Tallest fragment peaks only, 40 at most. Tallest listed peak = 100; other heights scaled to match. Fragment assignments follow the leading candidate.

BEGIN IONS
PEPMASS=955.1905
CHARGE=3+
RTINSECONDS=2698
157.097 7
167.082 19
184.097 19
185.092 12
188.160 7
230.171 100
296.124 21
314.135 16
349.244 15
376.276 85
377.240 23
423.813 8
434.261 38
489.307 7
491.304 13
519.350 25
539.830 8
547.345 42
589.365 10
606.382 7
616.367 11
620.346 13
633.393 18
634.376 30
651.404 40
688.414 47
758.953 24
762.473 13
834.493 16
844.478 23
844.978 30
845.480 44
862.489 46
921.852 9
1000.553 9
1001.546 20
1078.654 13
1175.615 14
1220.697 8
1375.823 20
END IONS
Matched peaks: 376.276 -> y1 +K[+229.1629], 491.304 -> y2 +D, 620.346 -> y3 +E, 489.307 -> y4(2+) +K[+229.1629], 1078.654 -> y5 +T, 539.830 -> y5(2+), 589.365 -> y6(2+) +V, 1375.823 -> y8 +PT, 688.414 -> y8(2+), 844.978 -> y11(2+) +PSE, 1001.546 -> y14(2+) +PSE, 377.240 -> b1 +[+229.1629]-F, 434.261 -> b2 +G, 547.345 -> b3 +L, 634.376 -> b4 +S, 862.489 -> b5 +K[+100.0160], 1175.615 -> b8 +PSE, 616.367 -> b4-18, 844.478 -> b5-18, 349.244 -> a1, 519.350 -> a3, 606.382 -> a4, 834.493 -> a5, 157.097 -> int. PS-28, 167.082 -> int. PS-18, 185.092 -> int. PS, 296.124 -> int. PSE-18, 314.135 -> int. PSE, 230.171 -> tag ion, 845.480 -> y11(2+) M+1
Potential peptides:
1. [+229.1629]-FGLSK[+100.0160]PSEPSEPTVTK[+229.1629]EDK[+229.1629] (probable)
Modifications: a TMT 6/10/11-plex tag on the N-terminus, succinylation on K5, a TMT 6/10/11-plex tag on K16 and a TMT 6/10/11-plex tag on K19
Formula: C119[13C]12H210N25[15N]3O42
Calculated mass: 2862.5471 Da
Error: +0.9 ppm
Share of listed intensity explained: 83%
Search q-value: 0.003
Organism: Mus musculus
Stretches of unproven order: P6-E8, P9-E11, P12-T13

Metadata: Species sampled: Mus musculus. Recorded for this sample: strain: C57BL/6 background; material: tibialis anterior muscle; health: mixed: healthy and Duchenne muscular dystrophy models; time: 16 weeks of age; multiplexed genotypes: wild type, mdx, mdx52 (3 mice each); fraction: IEF fraction 39. Digestion was done with trypsin. For these measurements the instrument was Q Exactive and fragmentation was done by HCD.